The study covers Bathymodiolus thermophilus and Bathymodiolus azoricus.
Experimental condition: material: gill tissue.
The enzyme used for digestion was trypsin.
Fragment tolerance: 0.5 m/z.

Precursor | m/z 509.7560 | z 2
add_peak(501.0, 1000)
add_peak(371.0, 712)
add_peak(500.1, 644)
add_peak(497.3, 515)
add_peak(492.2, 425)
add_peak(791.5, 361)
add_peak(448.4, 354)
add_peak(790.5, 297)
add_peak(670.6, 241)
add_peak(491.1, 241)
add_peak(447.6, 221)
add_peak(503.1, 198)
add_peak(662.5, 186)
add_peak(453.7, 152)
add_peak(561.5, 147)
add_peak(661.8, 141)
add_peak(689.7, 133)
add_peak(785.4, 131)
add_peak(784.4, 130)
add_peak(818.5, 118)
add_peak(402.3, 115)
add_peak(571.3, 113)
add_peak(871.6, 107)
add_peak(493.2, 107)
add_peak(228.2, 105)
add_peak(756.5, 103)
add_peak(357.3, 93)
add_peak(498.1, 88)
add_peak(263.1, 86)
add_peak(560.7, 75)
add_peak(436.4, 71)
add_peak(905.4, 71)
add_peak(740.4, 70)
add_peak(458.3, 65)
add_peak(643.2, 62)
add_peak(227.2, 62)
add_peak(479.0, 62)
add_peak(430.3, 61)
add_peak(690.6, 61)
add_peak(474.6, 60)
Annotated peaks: 263.1 (y2 +DE), 448.4 (y4 +GK), 561.5 (y5 +L), 662.5 (y6 +T), 791.5 (y7 +E), 905.4 (y8 +N), 453.7 (y8++), 228.2 (b2 +LN), 357.3 (b3 +E), 458.3 (b4 +T), 571.3 (b5 +L), 756.5 (b7 +GK), 871.6 (b8 +D), 436.4 (b8++), 501.0 (prec-H2O++)
Suggested sequence: LNETLGKDE
Assignment confidence: confident
Modified residues: none; Mass error: -0.4 ppm; Intensity explained: 38%; Bonds covered: 7 of 8; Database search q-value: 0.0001; Stretches of unproven order: G6-K7